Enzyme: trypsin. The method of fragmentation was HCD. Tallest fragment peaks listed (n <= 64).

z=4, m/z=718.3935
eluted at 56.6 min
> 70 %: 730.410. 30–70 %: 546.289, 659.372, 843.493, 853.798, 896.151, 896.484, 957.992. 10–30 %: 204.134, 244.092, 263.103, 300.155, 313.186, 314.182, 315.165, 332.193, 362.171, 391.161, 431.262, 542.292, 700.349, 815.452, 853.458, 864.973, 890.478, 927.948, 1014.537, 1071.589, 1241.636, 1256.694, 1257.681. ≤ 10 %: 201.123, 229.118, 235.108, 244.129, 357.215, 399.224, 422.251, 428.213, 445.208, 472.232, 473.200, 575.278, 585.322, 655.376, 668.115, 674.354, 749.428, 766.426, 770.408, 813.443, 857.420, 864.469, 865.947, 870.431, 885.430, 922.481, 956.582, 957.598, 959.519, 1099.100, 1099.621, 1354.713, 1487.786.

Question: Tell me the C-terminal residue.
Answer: The residue is lysine (K).

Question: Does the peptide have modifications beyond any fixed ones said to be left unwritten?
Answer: No, there is none to report.

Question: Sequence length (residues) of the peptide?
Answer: 26 residues long.

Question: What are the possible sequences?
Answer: ALQDFVIDKIDDLKGQDIIALDVQGK [very high]

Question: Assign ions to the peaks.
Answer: 204.134 = y2; 332.193 = y3; 431.262 = y4; 546.289 = y5; 659.372 = y6; 730.410 = y7; 843.493 = y8; 422.251 = y8++; 956.582 = y9; 1071.589 = y10; 1256.694 = y12; 749.428 = y14++; 864.469 = y16++; 1099.100 = y20++; 853.458 = y23+++; 896.151 = y24+++; 313.186 = b3; 428.213 = b4; 575.278 = b5; 674.354 = b6; 957.992 = b17++; 1014.537 = b18++; 314.182 = y3-H2O; 315.165 = y3-NH3; 770.408 = b7-NH3; 885.430 = b8-NH3; 1241.636 = b11-NH3; 201.123 = internal-ID-CO; 229.118 = internal-ID; 235.108 = internal-DF-CO; 244.092 = internal-QD; 244.129 = internal-DK; 263.103 = internal-DF; 300.155 = internal-ALD; 357.215 = internal-IDK; 362.171 = internal-DFV; 391.161 = internal-QDF; 399.224 = internal-ALDV; 853.798 = y23+++ 13C; 864.973 = y16++ 13C; 896.484 = y24+++ 13C

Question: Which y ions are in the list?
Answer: y2, y3, y4, y5, y6, y7, y8, y9, y10, y12, y14, y16, y20, y23 and y24.